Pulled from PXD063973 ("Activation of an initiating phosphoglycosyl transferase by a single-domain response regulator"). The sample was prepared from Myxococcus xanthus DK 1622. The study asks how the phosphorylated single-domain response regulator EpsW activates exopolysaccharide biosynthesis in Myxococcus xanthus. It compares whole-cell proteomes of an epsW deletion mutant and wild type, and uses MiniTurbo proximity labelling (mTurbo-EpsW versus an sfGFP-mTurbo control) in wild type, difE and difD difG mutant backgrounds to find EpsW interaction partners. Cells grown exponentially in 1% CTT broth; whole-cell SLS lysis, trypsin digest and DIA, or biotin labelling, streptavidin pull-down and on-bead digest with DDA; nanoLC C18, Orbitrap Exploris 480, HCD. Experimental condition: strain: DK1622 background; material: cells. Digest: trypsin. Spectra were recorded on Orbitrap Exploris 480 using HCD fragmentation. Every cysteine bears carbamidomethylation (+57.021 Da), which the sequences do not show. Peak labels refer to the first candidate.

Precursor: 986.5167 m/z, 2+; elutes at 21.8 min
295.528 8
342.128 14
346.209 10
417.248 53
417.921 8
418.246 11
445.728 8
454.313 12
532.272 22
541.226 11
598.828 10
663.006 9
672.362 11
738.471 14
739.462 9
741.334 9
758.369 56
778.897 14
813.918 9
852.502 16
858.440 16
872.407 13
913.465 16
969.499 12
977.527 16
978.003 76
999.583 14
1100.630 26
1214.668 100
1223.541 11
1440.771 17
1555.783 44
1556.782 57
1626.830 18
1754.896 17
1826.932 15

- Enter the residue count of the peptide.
  It has 19 residues.

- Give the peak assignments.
  346.209 is y3 +QAK, 417.248 is y4 +A, 532.272 is y5 +D, 758.369 is y7 +PE, 872.407 is y8 +N, 454.313 is b4, 738.471 is b8, 852.502 is b9 +N, 999.583 is b10 +F, 1100.630 is b11 +T, 1214.668 is b12 +N, 1440.771 is b14 +PE, 1555.783 is b15 +D, 1626.830 is b16 +A, 813.918 is b16++, 1754.896 is b17 +Q, 913.465 is b18++ +A, 741.334 is y7-NH3, 418.246 is b9-NH3++, 598.828 is b12-H2O++, 977.527 is precursor-H2O++, 978.003 is precursor-NH3++, 342.128 is int. PED, 541.226 is int. PEDAQ, 1556.782 is b15 isotope

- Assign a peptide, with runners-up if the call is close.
  RLLAGGAVNFTNPEDAQAK - 99%

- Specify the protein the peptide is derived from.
  NifU family protein (MXAN_6021, Q1CZL7), residues 23 to 41.